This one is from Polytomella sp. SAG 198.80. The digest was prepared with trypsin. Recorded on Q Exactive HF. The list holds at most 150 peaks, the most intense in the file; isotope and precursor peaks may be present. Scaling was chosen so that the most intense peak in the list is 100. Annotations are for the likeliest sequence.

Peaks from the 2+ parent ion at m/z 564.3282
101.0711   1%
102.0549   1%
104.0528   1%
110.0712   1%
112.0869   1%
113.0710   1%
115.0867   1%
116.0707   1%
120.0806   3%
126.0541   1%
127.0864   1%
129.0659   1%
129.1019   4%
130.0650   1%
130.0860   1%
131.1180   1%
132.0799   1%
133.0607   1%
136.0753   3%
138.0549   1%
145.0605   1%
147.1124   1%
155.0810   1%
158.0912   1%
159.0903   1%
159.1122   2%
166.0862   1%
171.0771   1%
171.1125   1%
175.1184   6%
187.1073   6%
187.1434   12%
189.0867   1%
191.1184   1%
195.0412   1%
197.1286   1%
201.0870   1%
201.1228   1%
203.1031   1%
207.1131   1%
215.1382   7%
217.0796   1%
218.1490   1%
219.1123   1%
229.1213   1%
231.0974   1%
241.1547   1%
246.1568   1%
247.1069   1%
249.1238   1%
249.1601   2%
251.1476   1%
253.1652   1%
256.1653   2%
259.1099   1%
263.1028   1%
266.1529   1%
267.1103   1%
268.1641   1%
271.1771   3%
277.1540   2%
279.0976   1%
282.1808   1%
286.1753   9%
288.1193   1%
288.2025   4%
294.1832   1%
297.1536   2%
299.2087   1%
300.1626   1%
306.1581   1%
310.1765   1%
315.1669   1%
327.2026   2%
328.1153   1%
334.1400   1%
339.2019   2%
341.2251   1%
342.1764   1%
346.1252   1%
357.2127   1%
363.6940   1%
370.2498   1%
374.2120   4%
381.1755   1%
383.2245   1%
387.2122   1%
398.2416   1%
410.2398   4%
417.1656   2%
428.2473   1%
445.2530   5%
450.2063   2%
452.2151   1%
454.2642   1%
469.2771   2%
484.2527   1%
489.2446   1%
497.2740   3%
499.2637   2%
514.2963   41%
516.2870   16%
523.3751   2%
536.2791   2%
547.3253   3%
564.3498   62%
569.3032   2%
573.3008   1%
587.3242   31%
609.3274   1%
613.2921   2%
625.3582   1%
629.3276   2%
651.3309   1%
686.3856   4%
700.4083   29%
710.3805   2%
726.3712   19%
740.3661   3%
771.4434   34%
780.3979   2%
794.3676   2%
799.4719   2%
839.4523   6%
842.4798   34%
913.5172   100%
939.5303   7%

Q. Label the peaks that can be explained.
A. 175.1184 = y1, 246.1568 = y2, 374.2120 = y4, 445.2530 = y5, 516.2870 = y6, 587.3242 = y7, 700.4083 = y8, 771.4434 = y9, 842.4798 = y10, 913.5172 = y11, 215.1382 = b2, 286.1753 = b3, 357.2127 = b4, 428.2473 = b5, 158.0912 = y1-NH3, 300.1626 = y3-NH3, 499.2637 = y6-NH3, 197.1286 = b2-H2O, 268.1641 = b3-H2O, 339.2019 = b4-H2O, 410.2398 = b5-H2O, 187.1434 = a2, 101.0711 = internal-AG-CO, 129.0659 = internal-AG, 256.1653 = internal-IAA, 327.2026 = internal-IAAA, 112.0869 = imm(R-NH3)

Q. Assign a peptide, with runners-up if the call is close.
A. TIAAALAAAGAAR
Confidence: 99%